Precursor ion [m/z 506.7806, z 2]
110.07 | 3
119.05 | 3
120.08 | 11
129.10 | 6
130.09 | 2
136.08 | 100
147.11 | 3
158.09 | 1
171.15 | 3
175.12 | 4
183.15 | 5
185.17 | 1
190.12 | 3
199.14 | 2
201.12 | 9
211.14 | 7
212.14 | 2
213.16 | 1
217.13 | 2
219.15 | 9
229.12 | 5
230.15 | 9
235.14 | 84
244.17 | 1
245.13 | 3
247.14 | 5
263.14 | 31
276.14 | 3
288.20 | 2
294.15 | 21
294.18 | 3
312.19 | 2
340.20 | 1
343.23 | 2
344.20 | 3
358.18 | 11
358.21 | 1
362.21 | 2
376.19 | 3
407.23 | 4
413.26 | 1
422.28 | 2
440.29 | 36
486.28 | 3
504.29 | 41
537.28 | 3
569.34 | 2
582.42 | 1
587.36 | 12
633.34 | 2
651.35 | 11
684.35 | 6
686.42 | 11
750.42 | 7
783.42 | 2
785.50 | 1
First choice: YVVFPLM(+15.99)K (confidence 99%)
Modifications: oxidation on M7
Chemical formula: C50H77N9O11S
Calculated mass: 1011.5463 Da
Explained intensity: 87%
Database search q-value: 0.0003
Measured neutral mass: 1011.547 Da
What each peak is: imm F at 120.08, y1-H2O at 129.10, y1-NH3 at 130.09, imm Y at 136.08, y1 at 147.11, int(VV-CO) at 171.15, int(PL-CO) at 183.15, int(VV) at 199.14, int(PL) at 211.14, int(VF-CO) at 219.15, y2-CH4SO at 230.15, a2 at 235.14, b2-H2O at 245.13, int(VF) at 247.14, b2 at 263.14, y2-H2O at 276.14, y2 at 294.15, y3-CH4SO at 343.23, b3-H2O at 344.20, int(PLM(+15.99)) at 358.18, int(FPL) at 358.21, b3 at 362.21, y3 at 407.23, y4-CH4SO at 440.29, y4-H2O at 486.28, y4 at 504.29, y5-CH4SO at 587.36, y5 at 651.35, y6-CH4SO at 686.42, y6 at 750.42

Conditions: Organisms in this study: Spodoptera frugiperda and Trichoplusia ni. Proteins were proteolysed with trypsin. The software merged each recognised isotope cluster into one peak at charge 1.